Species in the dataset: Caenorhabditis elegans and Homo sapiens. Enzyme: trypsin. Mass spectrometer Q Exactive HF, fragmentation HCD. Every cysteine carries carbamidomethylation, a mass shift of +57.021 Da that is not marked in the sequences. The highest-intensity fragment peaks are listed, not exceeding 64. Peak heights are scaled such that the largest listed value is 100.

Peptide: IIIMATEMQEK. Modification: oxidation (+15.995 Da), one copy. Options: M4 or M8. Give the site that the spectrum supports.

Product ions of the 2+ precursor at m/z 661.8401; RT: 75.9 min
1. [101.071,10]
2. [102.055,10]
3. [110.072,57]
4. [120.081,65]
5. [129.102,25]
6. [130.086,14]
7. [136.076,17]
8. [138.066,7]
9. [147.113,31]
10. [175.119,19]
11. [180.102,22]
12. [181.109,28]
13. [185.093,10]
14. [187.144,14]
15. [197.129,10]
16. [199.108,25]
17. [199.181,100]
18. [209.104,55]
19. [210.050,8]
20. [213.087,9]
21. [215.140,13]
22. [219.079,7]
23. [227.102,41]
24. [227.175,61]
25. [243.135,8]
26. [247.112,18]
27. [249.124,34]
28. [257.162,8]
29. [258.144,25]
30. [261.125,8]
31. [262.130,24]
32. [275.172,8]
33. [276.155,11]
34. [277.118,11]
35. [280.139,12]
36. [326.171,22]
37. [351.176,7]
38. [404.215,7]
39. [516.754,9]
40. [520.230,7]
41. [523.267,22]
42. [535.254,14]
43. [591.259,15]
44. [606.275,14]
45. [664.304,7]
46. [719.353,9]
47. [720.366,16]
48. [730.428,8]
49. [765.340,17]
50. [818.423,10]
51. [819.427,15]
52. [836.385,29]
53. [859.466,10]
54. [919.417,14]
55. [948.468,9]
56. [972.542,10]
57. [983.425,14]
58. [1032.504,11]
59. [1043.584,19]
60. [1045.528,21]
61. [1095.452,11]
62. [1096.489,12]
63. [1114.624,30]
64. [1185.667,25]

M4 carries the modification: IIIM[+15.9949]ATEMQEK. For y(4) at 535.254, y(6) at 765.340 and y(7) at 836.385, M4 gives a match and placement on M8 gives none.

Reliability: 99%
Peak labels:
* 147.113 = y(1)
* 276.155 = y(2)
* 404.215 = y(3)
* 535.254 = y(4)
* 664.304 = y(5)
* 765.340 = y(6)
* 836.385 = y(7)
* 983.425 = y(8)
* 1096.489 = y(9)
* 227.175 = b(2)
* 129.102 = y(1)-H2O
* 130.086 = y(1)-NH3
* 258.144 = y(2)-H2O
* 919.417 = y(8)-CH4SO
* 1032.504 = y(9)-CH4SO
* 199.181 = a(2)
* 101.071 = immonium Q
* 102.055 = immonium E